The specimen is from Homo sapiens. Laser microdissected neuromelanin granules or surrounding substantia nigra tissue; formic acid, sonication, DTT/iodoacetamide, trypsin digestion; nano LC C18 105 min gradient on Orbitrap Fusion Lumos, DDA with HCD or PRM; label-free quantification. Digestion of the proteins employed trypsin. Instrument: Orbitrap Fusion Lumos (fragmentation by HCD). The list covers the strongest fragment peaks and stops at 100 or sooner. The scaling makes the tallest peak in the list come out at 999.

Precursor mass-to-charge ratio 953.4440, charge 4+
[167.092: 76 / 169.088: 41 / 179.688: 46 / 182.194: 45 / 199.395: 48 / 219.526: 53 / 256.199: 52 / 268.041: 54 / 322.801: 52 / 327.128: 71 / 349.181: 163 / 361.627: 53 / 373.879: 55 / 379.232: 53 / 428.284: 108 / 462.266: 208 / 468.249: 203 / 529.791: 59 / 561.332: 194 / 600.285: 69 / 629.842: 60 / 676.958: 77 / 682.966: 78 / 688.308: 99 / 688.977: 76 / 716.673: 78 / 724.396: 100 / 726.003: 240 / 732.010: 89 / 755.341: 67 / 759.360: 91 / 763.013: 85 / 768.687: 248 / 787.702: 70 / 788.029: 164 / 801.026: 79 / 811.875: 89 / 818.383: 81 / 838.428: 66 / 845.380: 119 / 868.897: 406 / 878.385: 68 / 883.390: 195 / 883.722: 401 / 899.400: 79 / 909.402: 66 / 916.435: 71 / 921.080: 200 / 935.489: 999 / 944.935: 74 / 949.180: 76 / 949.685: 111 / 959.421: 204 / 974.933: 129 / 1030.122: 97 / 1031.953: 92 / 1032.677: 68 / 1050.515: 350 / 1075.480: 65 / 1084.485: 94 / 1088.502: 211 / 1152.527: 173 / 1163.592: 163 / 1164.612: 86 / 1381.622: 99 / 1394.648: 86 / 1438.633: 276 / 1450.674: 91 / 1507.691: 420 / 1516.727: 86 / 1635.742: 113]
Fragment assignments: a1 167.09, int(NPD) 327.13, y3 349.18, y4 462.27, y8^2+ 468.25, y5 561.33, b5 600.29, b18^3+ 688.31, y6 724.40, b19^3+ 726.00, b13^2+ 755.34, b20^3+ 768.69, b21^3+ 787.70, b21^3+ isotope 788.03, b14^2+ 811.88, y15^2+ 818.38, y7 838.43, b15^2+ 868.90, b24^3+ 883.39, b24^3+ isotope 883.72, b8 899.40, b25^3+ 921.08, y8 935.49, p-NH3^4+ 949.18, b26^3+ 959.42, b17^2+ 974.93, b18^2+ 1031.95, y9 1050.52, b19^2+ 1088.50, b20^2+ 1152.53, y10 1163.59, b12 1394.65, b26^2+ 1438.63, y13 1450.67, y14 1507.69, y15 1635.74
Possible identities:
1. H(cam)GGYKPSDEHKTDLNPDNLQGGDDLDPNYVLSSR, 35%
2. HGGYK(cam)PSDEHKTDLNPDNLQGGDDLDPNYVLSSR, 15%
3. (cam)-HGGYKPSDEHKTDLNPDNLQGGDDLDPNYVLSSR, 10%
The fragments leave the site open.